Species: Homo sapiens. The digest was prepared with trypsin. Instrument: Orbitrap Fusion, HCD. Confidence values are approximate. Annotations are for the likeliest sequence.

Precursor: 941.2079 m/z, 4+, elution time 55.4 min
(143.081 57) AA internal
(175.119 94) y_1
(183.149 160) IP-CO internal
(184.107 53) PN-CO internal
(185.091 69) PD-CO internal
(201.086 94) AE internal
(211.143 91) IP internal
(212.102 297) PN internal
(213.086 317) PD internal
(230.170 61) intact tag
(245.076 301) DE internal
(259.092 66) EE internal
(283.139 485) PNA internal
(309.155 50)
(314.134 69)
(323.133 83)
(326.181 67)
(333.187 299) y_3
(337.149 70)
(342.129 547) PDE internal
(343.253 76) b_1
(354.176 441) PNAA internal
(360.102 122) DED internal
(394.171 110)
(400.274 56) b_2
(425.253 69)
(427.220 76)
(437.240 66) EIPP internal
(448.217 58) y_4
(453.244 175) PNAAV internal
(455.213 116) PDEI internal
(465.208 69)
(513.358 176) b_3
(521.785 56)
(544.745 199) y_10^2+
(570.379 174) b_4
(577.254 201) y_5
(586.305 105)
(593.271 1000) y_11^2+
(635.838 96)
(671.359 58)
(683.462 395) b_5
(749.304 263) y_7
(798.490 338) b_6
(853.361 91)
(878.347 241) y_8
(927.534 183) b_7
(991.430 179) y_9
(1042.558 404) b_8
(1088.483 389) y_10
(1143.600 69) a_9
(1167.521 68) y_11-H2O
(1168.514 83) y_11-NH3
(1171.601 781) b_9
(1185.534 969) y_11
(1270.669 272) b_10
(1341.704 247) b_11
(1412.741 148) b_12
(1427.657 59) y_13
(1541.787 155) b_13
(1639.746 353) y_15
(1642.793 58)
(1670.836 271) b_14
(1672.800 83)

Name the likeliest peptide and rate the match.
[TMT6plex]-LGLGIDEDEVAAEEPNAAVPDEIPPLEGDEDASR [firm, 99%]

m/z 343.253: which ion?
m/z 343.253 corresponds to b_1, i.e. the first residue (L), charge 1+.